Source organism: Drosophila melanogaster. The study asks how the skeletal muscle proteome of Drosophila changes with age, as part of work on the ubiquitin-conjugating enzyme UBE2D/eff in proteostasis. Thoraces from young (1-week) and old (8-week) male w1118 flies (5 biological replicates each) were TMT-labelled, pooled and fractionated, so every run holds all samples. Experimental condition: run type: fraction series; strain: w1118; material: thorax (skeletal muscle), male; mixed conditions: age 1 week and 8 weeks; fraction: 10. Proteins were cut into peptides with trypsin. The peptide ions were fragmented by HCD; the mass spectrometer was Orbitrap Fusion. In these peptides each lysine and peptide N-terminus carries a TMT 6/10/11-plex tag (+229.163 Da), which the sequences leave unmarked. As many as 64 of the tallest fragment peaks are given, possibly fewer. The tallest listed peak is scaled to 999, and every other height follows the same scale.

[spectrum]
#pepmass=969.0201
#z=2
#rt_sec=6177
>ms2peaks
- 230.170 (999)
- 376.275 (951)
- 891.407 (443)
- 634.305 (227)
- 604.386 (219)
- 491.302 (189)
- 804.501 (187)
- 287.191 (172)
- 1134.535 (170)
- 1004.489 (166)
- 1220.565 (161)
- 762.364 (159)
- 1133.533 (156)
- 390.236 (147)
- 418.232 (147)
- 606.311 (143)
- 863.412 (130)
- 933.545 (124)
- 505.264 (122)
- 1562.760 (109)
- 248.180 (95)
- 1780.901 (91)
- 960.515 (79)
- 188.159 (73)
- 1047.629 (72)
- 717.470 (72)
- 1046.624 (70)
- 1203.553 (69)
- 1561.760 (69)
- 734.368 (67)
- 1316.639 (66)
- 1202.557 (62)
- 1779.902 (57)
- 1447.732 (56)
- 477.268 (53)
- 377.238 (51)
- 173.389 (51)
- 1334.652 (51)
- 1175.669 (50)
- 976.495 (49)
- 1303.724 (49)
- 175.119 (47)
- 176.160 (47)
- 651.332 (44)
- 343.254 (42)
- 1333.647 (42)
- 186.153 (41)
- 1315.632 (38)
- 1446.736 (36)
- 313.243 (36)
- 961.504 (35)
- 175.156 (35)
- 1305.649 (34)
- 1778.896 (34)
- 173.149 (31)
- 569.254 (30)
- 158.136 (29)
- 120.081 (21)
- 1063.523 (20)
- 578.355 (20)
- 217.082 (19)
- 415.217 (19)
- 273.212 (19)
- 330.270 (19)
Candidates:
#1 GMSEQEIESILDK, almost certain
Modified residues: only the fixed ones | Bond coverage: 12 of 12 | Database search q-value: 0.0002 | Measured neutral mass: 1936.026 Da
Assignments: 376.28 [y1] | 491.30 [y2] | 604.39 [y3] | 717.47 [y4] | 804.50 [y5] | 933.55 [y6] | 1046.62 [y7] | 1175.67 [y8] | 1303.72 [y9] | 287.19 [b1] | 418.23 [b2] | 505.26 [b3] | 634.31 [b4] | 762.36 [b5] | 891.41 [b6] | 1004.49 [b7] | 1133.53 [b8] | 1220.57 [b9] | 1333.65 [b10] | 1446.74 [b11] | 1561.76 [b12] | 1202.56 [b9-H2O] | 1315.63 [b10-H2O] | 390.24 [a2] | 477.27 [a3] | 606.31 [a4] | 734.37 [a5] | 863.41 [a6] | 976.50 [a7] | 1305.65 [a10] | 217.08 [int. SE] | 230.17 [intact tag] | 1047.63 [y7+i] | 1134.54 [b8+i] | 1203.55 [b9-H2O+i] | 1334.65 [b10+i] | 1447.73 [b11+i] | 1562.76 [b12+i]